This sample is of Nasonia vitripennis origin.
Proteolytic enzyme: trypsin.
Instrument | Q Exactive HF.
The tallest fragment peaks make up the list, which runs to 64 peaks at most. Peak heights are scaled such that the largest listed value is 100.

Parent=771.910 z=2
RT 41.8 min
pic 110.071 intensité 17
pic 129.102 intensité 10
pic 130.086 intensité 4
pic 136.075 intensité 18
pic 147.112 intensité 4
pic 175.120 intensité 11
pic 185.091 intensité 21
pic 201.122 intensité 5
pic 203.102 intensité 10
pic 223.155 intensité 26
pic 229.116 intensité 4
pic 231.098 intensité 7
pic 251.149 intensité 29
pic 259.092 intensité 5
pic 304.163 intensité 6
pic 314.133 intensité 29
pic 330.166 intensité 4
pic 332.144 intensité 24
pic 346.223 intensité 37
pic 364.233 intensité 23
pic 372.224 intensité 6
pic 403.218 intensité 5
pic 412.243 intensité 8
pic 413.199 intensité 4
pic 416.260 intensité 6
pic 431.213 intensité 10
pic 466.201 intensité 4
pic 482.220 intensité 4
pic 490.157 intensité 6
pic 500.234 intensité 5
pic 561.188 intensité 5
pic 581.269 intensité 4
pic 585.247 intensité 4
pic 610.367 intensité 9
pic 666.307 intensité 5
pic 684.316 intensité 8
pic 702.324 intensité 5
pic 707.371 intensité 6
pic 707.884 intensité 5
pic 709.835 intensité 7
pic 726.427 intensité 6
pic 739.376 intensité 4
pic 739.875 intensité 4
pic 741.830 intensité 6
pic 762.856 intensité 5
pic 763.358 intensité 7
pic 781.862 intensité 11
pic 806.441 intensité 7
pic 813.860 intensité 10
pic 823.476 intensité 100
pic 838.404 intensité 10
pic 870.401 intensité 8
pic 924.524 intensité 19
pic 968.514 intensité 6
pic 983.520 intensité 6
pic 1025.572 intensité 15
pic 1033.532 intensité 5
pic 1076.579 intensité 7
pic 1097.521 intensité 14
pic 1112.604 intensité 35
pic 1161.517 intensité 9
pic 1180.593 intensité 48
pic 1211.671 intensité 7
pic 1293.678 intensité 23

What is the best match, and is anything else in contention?
TTEVSTTPPVNGIAR 0.99

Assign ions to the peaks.
823.476	y8
1112.604	y11
314.133	b3-18
332.144	b3
185.091	b2-18
924.524	y9
1025.572	y10
175.120	y1
431.213	b4
203.102	b2
412.243	y8(2+)
1211.671	y12
231.098	int(TE)
416.260	y4
726.427	y7
201.122	int(EV-28)
500.234	b5-18
702.324	b7-18
403.218	a4
229.116	int(EV)
330.166	int(TEV)
413.199	b4-18
Apparently also in the isolation window: HIIPDTQEPGAPLR (2+, m/z 772.42): b2 251.149, b3 364.233, y6 610.367, y9 968.514, y11 1180.593, y12 1293.678